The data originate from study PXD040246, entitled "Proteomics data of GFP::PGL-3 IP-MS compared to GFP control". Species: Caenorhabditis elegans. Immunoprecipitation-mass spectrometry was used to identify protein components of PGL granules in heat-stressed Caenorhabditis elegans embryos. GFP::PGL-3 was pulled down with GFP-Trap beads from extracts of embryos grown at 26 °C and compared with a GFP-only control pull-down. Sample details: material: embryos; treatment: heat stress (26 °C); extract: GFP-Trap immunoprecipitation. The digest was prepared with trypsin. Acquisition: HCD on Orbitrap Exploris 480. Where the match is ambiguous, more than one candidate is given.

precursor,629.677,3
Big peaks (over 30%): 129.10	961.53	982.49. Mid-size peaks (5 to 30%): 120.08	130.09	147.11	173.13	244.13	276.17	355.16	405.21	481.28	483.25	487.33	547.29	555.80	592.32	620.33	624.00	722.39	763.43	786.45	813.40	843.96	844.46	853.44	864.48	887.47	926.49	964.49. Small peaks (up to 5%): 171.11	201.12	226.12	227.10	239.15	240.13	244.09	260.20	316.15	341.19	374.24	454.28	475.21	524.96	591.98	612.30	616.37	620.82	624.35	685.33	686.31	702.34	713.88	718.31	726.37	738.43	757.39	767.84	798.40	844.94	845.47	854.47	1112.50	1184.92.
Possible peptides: {"ISDKPEQKPTFEINLK": 0.99}
PTMs: none
Formula: C85H139N21O27
Matched intensity: 58%
Cleavages seen: 13 of 15
Protein match: Valine--tRNA ligase (glp-4, Q9U1Q4)
Species: Caenorhabditis elegans
Stretches of unproven order: P5-Q7
Matched peaks:
| m/z | ion |
|---|---|
| 147.11 | y1 |
| 260.20 | y2 |
| 374.24 | y3 |
| 487.33 | y4 |
| 616.37 | y5 |
| 763.43 | y6 |
| 864.48 | y7 |
| 961.53 | y8 |
| 481.28 | y8++ |
| 722.39 | y12++ |
| 786.45 | y13++ |
| 843.96 | y14++ |
| 887.47 | y15++ |
| 591.98 | y15+++ |
| 201.12 | b2 |
| 316.15 | b3 |
| 798.40 | b7 |
| 926.49 | b8 |
| 757.39 | b13++ |
| 129.10 | y1-H2O |
| 130.09 | y1-NH3 |
| 713.88 | y12-NH3++ |
| 173.13 | a2 |
| 624.00 | precursor-NH3+++ |
| 355.16 | int(PEQ) |
| 475.21 | int(PTFE) |
| 483.25 | int(KPEQ) |
| 702.34 | int(PTFEIN) |
| 120.08 | immonium F |